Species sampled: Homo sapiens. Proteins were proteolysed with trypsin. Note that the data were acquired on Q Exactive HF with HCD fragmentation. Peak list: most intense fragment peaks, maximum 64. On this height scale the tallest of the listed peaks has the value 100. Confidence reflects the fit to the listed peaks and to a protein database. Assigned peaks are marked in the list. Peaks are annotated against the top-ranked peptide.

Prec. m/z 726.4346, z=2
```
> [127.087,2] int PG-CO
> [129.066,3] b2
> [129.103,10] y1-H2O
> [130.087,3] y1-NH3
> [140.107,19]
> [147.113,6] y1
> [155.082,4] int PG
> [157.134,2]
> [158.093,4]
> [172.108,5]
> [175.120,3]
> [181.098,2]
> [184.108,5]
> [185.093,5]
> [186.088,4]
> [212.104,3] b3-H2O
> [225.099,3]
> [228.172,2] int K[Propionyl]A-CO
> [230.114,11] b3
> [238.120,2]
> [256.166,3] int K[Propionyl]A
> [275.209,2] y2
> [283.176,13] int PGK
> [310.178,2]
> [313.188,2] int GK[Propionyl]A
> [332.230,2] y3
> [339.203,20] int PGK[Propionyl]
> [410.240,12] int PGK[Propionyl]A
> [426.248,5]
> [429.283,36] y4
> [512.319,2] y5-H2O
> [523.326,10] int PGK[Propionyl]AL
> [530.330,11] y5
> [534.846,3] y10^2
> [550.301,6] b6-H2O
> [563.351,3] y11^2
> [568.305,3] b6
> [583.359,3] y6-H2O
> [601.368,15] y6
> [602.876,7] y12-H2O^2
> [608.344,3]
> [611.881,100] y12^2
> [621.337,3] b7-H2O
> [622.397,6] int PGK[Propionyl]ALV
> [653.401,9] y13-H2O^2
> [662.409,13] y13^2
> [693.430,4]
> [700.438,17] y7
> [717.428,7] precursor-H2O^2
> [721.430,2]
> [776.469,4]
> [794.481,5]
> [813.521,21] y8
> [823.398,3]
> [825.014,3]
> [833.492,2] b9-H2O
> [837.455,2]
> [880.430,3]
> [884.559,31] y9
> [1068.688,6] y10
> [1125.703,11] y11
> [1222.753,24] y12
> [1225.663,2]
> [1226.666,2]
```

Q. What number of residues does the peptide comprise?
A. The peptide is 15 residues long.

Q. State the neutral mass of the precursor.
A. Applying (m/z − 1.00728) × 2 yields 1450.855 Da.

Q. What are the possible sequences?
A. GATPGK[Propionyl]ALVATPGKK
Match probability: 90%

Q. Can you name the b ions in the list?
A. b2, b3 and b6.

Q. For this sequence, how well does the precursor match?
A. The computed m/z is 726.4327; the error is therefore +2.7 ppm.

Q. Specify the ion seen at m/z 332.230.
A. At m/z 332.230: y3, corresponding to the last 3 residues (GKK), charge 1+.

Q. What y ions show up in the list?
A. y1, y2, y3, y4, y5, y6, y7, y8, y9, y10, y11, y12 and y13.